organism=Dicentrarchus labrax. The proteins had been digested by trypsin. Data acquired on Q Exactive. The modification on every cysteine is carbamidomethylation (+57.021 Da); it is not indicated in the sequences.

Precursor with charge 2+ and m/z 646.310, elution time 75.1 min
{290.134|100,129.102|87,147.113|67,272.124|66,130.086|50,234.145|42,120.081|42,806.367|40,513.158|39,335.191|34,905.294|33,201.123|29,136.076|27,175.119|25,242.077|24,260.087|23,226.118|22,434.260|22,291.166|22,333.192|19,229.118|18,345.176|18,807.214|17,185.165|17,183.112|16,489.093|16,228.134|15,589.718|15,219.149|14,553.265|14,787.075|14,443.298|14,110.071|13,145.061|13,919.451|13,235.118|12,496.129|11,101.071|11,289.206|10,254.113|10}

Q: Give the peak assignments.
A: y1 (147.11); y2 (333.19); y6 (806.37); y7 (919.45); b2 (145.06); b3 (260.09); y1-H2O (129.10); y1-NH3 (130.09); b3-H2O (242.08); immonium Q (101.07)

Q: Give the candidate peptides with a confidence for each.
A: GSDLLSEQEWK (99%)

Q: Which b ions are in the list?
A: b2 and b3.

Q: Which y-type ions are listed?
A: y1, y2, y6 and y7.

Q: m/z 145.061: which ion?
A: The peak at m/z 145.061 is assigned to b2, which represents the first 2 residues (GS), charge 1+.